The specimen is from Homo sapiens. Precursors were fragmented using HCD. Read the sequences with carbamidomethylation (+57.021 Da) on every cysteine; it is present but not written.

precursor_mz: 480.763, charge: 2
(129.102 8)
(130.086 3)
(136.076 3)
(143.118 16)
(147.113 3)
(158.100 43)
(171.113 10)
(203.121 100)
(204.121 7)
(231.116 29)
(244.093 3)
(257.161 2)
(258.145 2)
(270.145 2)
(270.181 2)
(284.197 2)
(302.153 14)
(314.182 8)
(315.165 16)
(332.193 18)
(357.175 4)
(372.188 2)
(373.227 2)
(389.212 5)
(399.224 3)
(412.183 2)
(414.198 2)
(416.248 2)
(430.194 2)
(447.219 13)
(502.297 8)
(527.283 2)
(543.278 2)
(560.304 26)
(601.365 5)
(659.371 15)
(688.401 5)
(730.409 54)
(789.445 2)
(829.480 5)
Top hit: MVAVLDQGK [0.98]
PTMs: none
Formula: C41H73N11O13S
Theoretical neutral mass: 959.5110 Da
Backbone bonds with an ion: 7 of 8
Source protein: ATP-binding cassette sub-family B member 10, mitochondrial (ABCB10, Q9NRK6)
Taxon: Homo sapiens
Observed mass: 959.511 Da
Stretches of unproven order: Q7-G8
Marked peaks:
147.113  y1 +K
332.193  y3 +QG
447.219  y4 +D
560.304  y5 +L
659.371  y6 +V
730.409  y7 +A
829.480  y8 +V
231.116  b2 +MV
302.153  b3 +A
129.102  y1-H2O
130.086  y1-NH3
314.182  y3-H2O
315.165  y3-NH3
430.194  y4-NH3
543.278  y5-NH3
203.121  a2
143.118  VA-CO internal
171.113  VA internal
244.093  DQ internal
270.181  VAV internal
284.197  AVL internal
357.175  LDQ internal
399.224  AVLD internal
414.198  LDQG internal